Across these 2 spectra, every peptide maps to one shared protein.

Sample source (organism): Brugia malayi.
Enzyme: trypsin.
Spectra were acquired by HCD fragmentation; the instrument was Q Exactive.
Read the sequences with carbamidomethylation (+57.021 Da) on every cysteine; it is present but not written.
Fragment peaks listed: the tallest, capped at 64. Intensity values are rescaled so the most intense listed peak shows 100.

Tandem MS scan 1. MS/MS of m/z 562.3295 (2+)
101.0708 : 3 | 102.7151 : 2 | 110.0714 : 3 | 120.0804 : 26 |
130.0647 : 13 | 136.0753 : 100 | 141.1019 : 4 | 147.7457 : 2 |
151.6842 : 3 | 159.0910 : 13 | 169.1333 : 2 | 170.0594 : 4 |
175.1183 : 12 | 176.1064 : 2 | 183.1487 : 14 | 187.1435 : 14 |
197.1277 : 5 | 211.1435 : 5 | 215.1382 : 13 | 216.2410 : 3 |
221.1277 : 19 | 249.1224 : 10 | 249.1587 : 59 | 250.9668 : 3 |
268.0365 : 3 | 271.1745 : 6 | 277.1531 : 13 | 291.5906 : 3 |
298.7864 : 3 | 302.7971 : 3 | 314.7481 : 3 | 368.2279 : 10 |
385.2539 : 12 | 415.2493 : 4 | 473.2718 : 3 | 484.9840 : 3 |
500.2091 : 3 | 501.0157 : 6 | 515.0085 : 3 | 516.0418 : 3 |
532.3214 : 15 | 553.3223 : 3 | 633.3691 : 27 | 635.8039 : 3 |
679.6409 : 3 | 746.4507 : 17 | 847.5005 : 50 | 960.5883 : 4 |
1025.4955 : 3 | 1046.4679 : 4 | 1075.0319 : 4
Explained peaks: {"120.0804": "immonium F", "136.0753": "immonium Y", "175.1183": "y1", "183.1487": "internal PI-CO", "187.1435": "internal LT-CO", "197.1277": "internal LT-H2O", "211.1435": "internal PI", "215.1382": "internal LT", "221.1277": "internal TF-CO", "249.1224": "internal TF", "249.1587": "a2", "271.1745": "y2-NH3", "277.1531": "b2", "368.2279": "y3-NH3", "385.2539": "y3", "415.2493": "y7-H2O^2+", "473.2718": "b4-H2O", "532.3214": "y4", "553.3223": "parent-H2O^2+", "633.3691": "y5", "746.4507": "y6", "847.5005": "y7", "960.5883": "y8"}
Likeliest peptide: YLTLTFPIR
Certainty: high

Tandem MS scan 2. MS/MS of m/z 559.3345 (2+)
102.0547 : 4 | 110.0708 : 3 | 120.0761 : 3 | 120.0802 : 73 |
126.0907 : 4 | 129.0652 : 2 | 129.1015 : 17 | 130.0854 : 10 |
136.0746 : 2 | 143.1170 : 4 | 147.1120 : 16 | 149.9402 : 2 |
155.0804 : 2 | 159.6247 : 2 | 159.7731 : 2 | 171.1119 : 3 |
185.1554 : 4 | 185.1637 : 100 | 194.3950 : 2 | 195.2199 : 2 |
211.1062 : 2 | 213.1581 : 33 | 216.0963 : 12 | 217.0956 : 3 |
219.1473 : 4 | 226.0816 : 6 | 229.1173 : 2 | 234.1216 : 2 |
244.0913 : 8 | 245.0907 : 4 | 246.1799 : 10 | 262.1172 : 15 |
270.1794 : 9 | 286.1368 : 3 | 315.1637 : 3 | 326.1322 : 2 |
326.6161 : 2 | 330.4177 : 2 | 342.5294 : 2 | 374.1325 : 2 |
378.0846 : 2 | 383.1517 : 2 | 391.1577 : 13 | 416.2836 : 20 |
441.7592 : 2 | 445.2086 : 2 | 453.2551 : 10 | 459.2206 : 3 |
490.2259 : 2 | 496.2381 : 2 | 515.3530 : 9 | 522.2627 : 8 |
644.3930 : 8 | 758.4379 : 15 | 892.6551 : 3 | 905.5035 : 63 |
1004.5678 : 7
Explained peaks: {"102.0547": "immonium E", "120.0802": "immonium F", "129.1015": "y1-H2O", "130.0854": "y1-NH3", "143.1170": "internal GL-CO", "147.1120": "y1", "171.1119": "internal GL", "185.1637": "a2", "211.1062": "internal EV-H2O", "213.1581": "b2", "216.0963": "internal NE-CO", "226.0816": "internal NE-H2O", "229.1173": "internal EV", "234.1216": "internal FN-CO", "244.0913": "internal NE", "246.1799": "y2", "262.1172": "internal FN", "270.1794": "internal VGL", "286.1368": "internal EVG", "391.1577": "internal FNE", "416.2836": "y4", "453.2551": "y8^2+", "490.2259": "internal VFNE", "515.3530": "y5", "644.3930": "y6", "758.4379": "y7", "905.5035": "y8", "1004.5678": "y9"}
Likeliest peptide: LVFNEVGLVK
Certainty: high

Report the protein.
Bm13793 (Bm13793, A0A0H5S100).

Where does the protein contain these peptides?
YLTLTFPIR (328-336), LVFNEVGLVK (409-418).

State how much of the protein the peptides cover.
19/1040 residues (2%).